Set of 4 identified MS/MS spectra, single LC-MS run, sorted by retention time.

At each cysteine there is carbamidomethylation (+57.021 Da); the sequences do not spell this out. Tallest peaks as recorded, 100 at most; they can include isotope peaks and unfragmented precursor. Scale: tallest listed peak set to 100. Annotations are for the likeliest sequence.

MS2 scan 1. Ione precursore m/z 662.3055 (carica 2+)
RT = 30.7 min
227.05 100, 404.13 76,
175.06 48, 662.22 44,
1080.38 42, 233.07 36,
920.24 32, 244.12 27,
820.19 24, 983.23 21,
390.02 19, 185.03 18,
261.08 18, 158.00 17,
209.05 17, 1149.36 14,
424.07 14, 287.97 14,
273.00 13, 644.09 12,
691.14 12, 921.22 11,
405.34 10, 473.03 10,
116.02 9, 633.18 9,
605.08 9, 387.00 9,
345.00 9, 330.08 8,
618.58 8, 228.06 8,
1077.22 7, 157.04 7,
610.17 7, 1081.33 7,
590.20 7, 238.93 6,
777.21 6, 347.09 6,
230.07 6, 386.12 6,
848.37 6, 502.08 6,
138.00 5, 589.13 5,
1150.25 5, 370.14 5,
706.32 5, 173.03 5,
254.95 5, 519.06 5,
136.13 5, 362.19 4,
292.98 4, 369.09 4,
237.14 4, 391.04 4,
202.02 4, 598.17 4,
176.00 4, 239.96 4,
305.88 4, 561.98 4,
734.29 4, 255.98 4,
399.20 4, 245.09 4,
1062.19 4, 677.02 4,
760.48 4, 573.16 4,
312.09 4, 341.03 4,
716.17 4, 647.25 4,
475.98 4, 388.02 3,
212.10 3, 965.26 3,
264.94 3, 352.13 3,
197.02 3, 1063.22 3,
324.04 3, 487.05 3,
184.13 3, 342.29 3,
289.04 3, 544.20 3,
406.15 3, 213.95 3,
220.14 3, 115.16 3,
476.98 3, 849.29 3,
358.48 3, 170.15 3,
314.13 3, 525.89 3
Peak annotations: 157.04 is y1-H2O, 158.00 is y1-NH3, 175.06 is y1, 227.05 is b2-NH3, 244.12 is b2, 273.00 is y2-NH3, 324.04 is b3-NH3, 330.08 is y3-NH3, 341.03 is b3, 347.09 is y3, 386.12 is y4-H2O, 387.00 is y4-NH3, 404.13 is y4, 487.05 is b4-NH3, 502.08 is y5-NH3, 519.06 is y5, 573.16 is y6-NH3, 590.20 is y6, 605.08 is a5, 618.58 is y11^2, 633.18 is b5, 691.14 is y7, 716.17 is b6-H2O, 734.29 is b6, 820.19 is y8, 920.24 is b8, 921.22 is b8+i, 965.26 is y9-H2O, 983.23 is y9, 1080.38 is y10, 1081.33 is y10+i, 1149.36 is b11, 1150.25 is b11+i
Sequence: SRPYETADGGN(deam)R
How sure: confident
Runners-up: -
Matched intensity: 55%; From protein: Uncharacterized protein ORF127 (ORF127, F1D1F0); Order taken from the database: G10-N11

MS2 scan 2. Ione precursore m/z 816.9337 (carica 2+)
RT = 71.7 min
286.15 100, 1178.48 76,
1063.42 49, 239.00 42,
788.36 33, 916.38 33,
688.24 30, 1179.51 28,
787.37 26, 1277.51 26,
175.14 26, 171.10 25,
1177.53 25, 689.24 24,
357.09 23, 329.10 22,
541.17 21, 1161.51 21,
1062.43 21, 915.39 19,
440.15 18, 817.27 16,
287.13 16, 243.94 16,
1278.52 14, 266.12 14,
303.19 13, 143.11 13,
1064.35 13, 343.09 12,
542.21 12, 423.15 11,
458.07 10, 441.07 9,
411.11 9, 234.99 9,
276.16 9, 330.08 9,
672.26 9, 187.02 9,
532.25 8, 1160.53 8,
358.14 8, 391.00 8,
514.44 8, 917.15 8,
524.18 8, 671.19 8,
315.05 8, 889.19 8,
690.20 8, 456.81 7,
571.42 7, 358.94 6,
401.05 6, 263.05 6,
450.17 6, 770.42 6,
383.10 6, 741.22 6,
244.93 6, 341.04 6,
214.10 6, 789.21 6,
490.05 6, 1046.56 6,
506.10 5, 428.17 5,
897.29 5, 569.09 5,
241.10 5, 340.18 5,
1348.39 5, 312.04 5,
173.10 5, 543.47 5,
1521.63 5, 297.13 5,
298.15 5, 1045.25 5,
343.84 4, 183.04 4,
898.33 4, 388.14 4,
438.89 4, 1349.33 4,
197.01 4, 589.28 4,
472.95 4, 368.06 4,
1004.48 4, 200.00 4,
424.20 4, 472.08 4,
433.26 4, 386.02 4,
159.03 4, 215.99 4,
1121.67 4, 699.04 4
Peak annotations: 143.11 is a2, 171.10 is b2, 175.14 is y2, 286.15 is b3, 303.19 is y3, 329.10 is a4, 357.09 is b4, 358.14 is b4+i, 423.15 is y4-NH3, 424.20 is y4-NH3+i, 428.17 is a5, 440.15 is y4, 458.07 is y8^2, 524.18 is y5-NH3, 541.17 is y5, 589.28 is y10^2, 671.19 is y6-NH3, 688.24 is y6, 770.42 is y7-NH3, 787.37 is y7, 897.29 is y8-H2O, 915.39 is y8, 1062.43 is y9, 1160.53 is y10-NH3, 1177.53 is y10
Sequence: LGDAVDFQVFTHKGV
How sure: probable
Runners-up: -
Matched intensity: 37%; From protein: Putative major head protein (ORF122, F1D1E5); Order taken from the database: L1-G2, G14-V15

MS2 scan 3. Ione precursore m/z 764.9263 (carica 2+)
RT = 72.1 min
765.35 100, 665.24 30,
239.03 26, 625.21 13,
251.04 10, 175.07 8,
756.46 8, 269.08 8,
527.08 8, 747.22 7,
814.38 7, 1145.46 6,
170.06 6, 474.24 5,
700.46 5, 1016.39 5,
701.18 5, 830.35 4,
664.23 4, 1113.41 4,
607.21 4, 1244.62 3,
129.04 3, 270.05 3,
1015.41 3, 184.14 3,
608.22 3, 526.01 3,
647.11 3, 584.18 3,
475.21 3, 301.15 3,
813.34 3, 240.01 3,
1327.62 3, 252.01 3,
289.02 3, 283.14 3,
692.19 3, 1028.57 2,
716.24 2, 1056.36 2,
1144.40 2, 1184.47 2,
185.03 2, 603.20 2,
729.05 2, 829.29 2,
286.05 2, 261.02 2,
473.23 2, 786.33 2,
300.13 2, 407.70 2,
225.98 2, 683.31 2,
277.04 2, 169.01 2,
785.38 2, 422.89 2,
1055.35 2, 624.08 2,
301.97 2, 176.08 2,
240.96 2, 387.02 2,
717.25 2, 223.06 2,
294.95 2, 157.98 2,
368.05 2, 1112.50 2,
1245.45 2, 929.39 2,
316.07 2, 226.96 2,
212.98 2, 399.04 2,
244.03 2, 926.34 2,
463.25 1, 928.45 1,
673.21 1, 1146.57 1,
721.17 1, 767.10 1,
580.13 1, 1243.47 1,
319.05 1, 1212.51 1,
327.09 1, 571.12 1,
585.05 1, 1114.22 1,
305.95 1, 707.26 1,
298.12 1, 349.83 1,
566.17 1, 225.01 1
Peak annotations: 157.98 is y1-NH3, 175.07 is y1, 269.08 is b2-NH3, 286.05 is b2, 300.13 is y2-H2O, 301.15 is y2-NH3, 368.05 is b3-NH3, 474.24 is y4, 584.18 is b5-NH3, 585.05 is b5-NH3+i, 603.20 is y5, 683.31 is b6-NH3, 716.24 is y6, 785.38 is a7, 813.34 is b7, 928.45 is y8, 1015.41 is y9, 1112.50 is b10, 1144.40 is y10
Sequence: ERVESVLIEGVE(me)R
How sure: probable
Runners-up: -
Matched intensity: 13%; From protein: Conserved structural protein (ORF84, F1D1A6); Order taken from the database: E1-R2, V6-L7, V11-E12

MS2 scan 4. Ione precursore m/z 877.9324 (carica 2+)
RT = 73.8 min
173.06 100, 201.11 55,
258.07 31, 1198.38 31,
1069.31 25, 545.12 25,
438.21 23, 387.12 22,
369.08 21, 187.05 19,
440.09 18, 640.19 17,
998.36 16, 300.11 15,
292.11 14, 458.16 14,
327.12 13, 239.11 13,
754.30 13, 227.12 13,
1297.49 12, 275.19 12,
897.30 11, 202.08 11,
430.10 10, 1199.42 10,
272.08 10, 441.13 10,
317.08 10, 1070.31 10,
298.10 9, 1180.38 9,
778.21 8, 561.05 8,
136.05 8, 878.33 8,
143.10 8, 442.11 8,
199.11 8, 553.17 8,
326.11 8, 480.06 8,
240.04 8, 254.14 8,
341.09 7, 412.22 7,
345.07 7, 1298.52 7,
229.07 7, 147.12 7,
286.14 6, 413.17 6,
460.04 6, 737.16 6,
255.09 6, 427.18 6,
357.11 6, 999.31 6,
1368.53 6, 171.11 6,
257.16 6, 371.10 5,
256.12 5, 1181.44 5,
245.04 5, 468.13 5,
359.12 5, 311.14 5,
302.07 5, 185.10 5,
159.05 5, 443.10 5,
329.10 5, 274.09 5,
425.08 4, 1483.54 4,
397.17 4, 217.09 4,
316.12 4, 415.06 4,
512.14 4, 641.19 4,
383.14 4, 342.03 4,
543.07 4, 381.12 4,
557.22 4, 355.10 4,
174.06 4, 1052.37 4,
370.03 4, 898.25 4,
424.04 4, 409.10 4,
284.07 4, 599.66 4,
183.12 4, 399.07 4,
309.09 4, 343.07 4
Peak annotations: 136.05 is immonium Y, 147.12 is y1, 173.06 is a2, 183.12 is b2-H2O, 201.11 is b2, 254.14 is b3-H2O, 257.16 is y2-H2O, 258.07 is y2-NH3, 272.08 is b3, 275.19 is y2, 359.12 is a4, 369.08 is b4-H2O, 387.12 is b4, 430.10 is a5, 438.21 is y3, 440.09 is b5-H2O, 458.16 is b5, 553.17 is y4, 557.22 is b6, 599.66 is y10^2, 640.19 is y5, 641.19 is y5+i, 754.30 is y6, 897.30 is y7, 898.25 is y7+i, 998.36 is y8, 999.31 is y8+i, 1052.37 is y9-NH3, 1069.31 is y9, 1070.31 is y9+i, 1180.38 is y10-H2O, 1198.38 is y10, 1199.42 is y10+i, 1297.49 is y11, 1298.52 is y11+i, 1368.53 is y12, 1483.54 is y13
Sequence: SLADAVEATE(me)NSDYKK
How sure: probable
Runners-up: -
Matched intensity: 56%; From protein: Conserved structural protein (ORF84, F1D1A6); Order taken from the database: S1-L2

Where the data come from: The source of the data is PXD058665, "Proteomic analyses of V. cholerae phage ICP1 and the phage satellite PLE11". Species listed for the study: Vibrio cholerae O1 biovar El Tor str. N16961 and Vibrio phage ICP1_2006_E. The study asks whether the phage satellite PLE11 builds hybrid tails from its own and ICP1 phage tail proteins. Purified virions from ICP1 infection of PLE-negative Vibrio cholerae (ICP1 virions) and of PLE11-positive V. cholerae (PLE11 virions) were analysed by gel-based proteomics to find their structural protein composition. Experimental condition: strain: ICP1_2006_Dha_E deltaCRISPR deltacas2-3; material: purified ICP1 virions; genotype: PLE-negative host; treatment: infection with ICP1_2006_Dha_E deltaCRISPR deltacas2-3 at MOI 2.5. Digestion: trypsin. The mass spectrometer used was Orbitrap Fusion Lumos, with HCD as the fragmentation method. Fragments were measured at unit resolution, so match them within 0.5 m/z.